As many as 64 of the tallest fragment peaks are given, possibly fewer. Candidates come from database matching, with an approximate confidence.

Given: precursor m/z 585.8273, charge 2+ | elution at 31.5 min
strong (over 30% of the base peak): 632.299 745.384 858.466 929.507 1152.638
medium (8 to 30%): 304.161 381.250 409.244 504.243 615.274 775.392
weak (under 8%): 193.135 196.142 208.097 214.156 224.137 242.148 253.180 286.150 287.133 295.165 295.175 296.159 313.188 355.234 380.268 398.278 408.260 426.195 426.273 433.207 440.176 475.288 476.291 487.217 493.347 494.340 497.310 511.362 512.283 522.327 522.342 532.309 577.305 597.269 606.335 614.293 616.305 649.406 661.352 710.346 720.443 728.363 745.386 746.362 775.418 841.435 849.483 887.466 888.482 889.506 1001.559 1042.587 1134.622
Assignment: QIALIQAEER
Assignment confidence: 0.99
Also possible: none close
Mods: none; Formula: C50H87N15O17; Calculated mass: 1169.6404 Da; Mass error: -0.3 ppm; Explained intensity: 70%; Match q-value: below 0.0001; Source protein: Intermediate filament-like cell shape determinant creS (creS, A0A0H3CD98); Observed mass: 1169.640 Da
Matched peaks:
  214.156 a2
  224.137 b2-H2O
  242.148 b2
  286.150 y2-H2O
  287.133 y2-NH3
  295.175 b3-H2O
  296.159 b3-NH3
  304.161 y2
  313.188 b3
  355.234 internal LIQ
  398.278 a4
  408.260 b4-H2O
  409.244 b4-NH3
  426.273 b4
  433.207 y3
  487.217 y4-NH3
  504.243 y4
  522.327 b5-NH3
  614.293 y5-H2O
  615.274 y5-NH3
  632.299 y5
  649.406 b6-H2O
  720.443 b7-H2O
  728.363 y6-NH3
  745.384 y6
  841.435 y7-NH3
  849.483 b8-H2O
  858.466 y7
  929.507 y8
  1042.587 y9

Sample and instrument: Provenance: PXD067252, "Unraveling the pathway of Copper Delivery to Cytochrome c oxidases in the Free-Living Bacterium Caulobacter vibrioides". Origin (species): Caulobacter vibrioides NA1000. The proteins underwent trypsin digestion. Recorded on timsTOF Pro.